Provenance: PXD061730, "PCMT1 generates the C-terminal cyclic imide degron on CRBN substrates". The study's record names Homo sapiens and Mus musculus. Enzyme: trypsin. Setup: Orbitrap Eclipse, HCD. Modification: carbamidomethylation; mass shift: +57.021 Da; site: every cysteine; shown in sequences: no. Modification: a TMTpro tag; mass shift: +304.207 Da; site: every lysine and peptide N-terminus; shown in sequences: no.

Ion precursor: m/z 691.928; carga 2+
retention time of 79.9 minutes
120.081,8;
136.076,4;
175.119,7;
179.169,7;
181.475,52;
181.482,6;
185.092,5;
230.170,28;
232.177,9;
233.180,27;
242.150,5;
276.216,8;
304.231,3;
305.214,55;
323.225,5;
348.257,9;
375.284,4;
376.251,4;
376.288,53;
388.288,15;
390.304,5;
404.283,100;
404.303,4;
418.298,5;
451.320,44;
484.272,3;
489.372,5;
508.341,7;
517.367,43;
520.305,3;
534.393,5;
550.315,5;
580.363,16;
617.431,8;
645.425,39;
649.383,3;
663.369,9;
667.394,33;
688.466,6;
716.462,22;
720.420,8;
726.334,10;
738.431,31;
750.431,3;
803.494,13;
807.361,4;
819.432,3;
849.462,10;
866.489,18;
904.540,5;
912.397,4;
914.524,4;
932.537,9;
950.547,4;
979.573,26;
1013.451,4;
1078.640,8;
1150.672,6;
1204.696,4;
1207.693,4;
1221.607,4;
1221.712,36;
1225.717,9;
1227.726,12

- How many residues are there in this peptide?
  7 residues.

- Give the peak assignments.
  242.150: internal IQ, 305.214: intact tag, 376.288: a1, 404.283: b1, 451.320: y1, 489.372: a2, 517.367: b2, 580.363: y2, 617.431: a3, 645.425: b3, 649.383: y3-H2O, 667.394: y3, 688.466: a4, 716.462: b4, 720.420: y4-H2O, 738.431: y4, 803.494: b5, 849.462: y5-NH3, 866.489: y5, 904.540: a6, 914.524: b6-H2O, 932.537: b6, 979.573: y6

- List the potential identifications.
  {"VIQASEK": "99%"}

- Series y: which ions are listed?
  y1, y2, y3, y4, y5 and y6.